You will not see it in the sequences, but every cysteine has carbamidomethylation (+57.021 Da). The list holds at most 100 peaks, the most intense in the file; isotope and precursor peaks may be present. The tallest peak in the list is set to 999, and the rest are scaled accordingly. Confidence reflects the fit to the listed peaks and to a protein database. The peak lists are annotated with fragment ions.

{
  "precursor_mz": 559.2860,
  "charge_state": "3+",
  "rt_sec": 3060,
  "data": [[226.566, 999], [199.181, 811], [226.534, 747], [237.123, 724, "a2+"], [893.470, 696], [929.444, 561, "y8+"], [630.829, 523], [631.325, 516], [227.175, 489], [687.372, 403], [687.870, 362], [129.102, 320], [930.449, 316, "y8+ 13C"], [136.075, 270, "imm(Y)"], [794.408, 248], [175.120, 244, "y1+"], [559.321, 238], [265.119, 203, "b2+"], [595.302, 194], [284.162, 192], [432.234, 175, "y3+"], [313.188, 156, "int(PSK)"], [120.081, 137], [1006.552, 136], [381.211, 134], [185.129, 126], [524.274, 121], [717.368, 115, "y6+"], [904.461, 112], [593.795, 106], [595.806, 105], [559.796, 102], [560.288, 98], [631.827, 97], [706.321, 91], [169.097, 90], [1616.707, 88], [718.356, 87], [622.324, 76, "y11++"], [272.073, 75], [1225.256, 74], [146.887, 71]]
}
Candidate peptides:
1) TYAPSKVPDAVDAWR, 90%
Molecular formula: C76H114N20O23
Calculated monoisotopic mass: 1674.8366 Da
Error: -0.2 ppm
Intensity explained: 25%
Source protein: Coatomer subunit beta' (FOMPIDRAFT_159804, S8FRH1)
Observed mass: 1674.836 Da
Order taken from the database: T1-Y2, A3-P4, S5-V7, P8-D9, A10-D12, A13-W14

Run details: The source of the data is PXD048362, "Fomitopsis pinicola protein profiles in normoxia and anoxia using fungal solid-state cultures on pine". Sample source (organism): Fomitopsis pinicola. For digestion, trypsin was used. Data acquired on Orbitrap Exploris 480.